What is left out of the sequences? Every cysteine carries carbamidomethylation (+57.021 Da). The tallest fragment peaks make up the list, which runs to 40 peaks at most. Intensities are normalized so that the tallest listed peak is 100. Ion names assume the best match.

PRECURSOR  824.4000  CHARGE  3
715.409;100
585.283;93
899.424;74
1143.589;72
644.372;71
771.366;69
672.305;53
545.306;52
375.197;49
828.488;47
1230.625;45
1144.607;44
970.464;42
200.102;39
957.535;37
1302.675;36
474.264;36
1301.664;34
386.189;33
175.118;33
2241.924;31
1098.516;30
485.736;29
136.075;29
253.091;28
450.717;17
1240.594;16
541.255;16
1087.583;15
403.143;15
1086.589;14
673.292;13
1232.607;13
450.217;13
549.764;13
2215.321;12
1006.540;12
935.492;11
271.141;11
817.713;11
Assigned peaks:
  175.118 y1
  200.102 int QA
  271.141 int AQA
  375.197 y3
  403.143 int SGEE
  474.264 y4
  545.306 y5
  644.372 y6
  673.292 b5
  715.409 y7
  828.488 y8
  957.535 y9
  1086.589 y10
  1087.583 y10 isotope
  1143.589 y11
  1230.625 y12
  1301.664 y13
  1302.675 y13 isotope
Candidates:
1) (+42.01)-ELQEMVQAQAASGEELAVAVAER (very likely)
Precursor mass error: -9.2 ppm; Share of listed intensity explained: 51%; From protein: Retinaldehyde-binding protein 1 (RLBP1, P12271); Residues: 65-87; Neutral mass: 2470.178 Da; Order taken from the database: E1-M5, V6-A10, A21-E22

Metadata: organism=Homo sapiens. Proteins were proteolysed with trypsin. The spectra were recorded with HCD fragmentation.